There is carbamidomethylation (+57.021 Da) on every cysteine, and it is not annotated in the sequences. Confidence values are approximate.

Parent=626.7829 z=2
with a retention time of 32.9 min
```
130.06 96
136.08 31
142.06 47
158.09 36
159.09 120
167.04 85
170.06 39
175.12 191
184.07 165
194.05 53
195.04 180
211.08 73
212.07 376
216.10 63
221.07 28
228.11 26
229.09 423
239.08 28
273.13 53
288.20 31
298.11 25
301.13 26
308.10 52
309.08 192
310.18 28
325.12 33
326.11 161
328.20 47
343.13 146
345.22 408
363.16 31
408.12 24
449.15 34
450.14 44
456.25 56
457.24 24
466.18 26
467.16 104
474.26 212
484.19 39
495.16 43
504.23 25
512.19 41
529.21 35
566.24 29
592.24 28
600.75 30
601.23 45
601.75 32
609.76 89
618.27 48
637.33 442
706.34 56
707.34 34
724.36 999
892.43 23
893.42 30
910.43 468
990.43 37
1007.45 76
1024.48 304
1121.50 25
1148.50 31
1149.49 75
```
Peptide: NNNWSYEGLR (0.99)
Modified residues: none
Monoisotopic mass: 1251.5632 Da
Precursor mass error: -9.6 ppm
Share of listed intensity explained: 72%
Protein match: Fasciculation and elongation protein zeta-1 (FEZ1, Q99689)
Neutral mass: 1251.551 Da
What each peak is: 175.12 -> y1 | 288.20 -> y2 | 345.22 -> y3 | 474.26 -> y4 | 637.33 -> y5 | 724.36 -> y6 | 910.43 -> y7 | 1024.48 -> y8 | 229.09 -> b2 | 343.13 -> b3 | 529.21 -> b4 | 158.09 -> y1-NH3 | 328.20 -> y3-NH3 | 456.25 -> y4-H2O | 706.34 -> y6-H2O | 707.34 -> y6-NH3 | 892.43 -> y7-H2O | 1007.45 -> y8-NH3 | 504.23 -> y8-NH3^2 | 211.08 -> b2-H2O | 212.07 -> b2-NH3 | 325.12 -> b3-H2O | 326.11 -> b3-NH3 | 512.19 -> b4-NH3 | 618.27 -> parent-NH3^2 | 273.13 -> int(NW-CO) | 301.13 -> int(NW) | 136.08 -> immonium Y | 159.09 -> immonium W

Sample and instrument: Sampled organism(s): Homo sapiens. MS2 fragmentation method: HCD.